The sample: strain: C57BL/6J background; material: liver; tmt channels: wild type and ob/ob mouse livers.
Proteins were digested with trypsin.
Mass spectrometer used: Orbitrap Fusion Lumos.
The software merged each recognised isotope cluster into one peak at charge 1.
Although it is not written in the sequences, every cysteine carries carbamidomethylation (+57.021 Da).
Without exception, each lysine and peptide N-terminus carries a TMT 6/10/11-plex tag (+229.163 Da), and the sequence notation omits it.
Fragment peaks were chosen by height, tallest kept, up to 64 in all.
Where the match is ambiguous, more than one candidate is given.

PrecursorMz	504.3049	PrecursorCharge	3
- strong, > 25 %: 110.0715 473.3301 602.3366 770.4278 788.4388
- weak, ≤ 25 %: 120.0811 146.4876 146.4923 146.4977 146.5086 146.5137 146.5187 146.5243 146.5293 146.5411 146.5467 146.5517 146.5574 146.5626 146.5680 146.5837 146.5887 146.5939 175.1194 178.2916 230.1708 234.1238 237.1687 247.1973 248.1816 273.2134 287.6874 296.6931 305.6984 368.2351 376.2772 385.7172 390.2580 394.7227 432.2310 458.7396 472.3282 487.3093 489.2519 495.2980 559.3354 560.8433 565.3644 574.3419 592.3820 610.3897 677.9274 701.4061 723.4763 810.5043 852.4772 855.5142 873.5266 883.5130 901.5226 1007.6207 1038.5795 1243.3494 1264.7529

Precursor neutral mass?
1509.893 Da, from (m/z − 1.00728) × 3.

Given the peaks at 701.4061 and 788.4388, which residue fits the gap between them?
The interval measures 87.0327 and matches serine (S), residue mass 87.0320.

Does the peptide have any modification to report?
Modifications to report: none.

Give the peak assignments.
y1 +K: 376.2772
y2 +P: 473.3301
y2 2+: 237.1687
y3 +H: 610.3897
y3 2+: 305.6984
y4 +I: 723.4763
y5 +S: 810.5043
b2 +SD: 432.2310
b3 +G: 489.2519
b4 +L: 602.3366
b5 +V: 701.4061
b6 +S: 788.4388
b7 +I: 901.5226
b8 +H: 1038.5795
y3-H2O: 592.3820
b6-H2O: 770.4278
b7-H2O: 883.5130
a4: 574.3419
a7: 873.5266
imm H: 110.0715
intact tag: 230.1708

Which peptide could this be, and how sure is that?
  SDGLVSIHPK [high, 99%]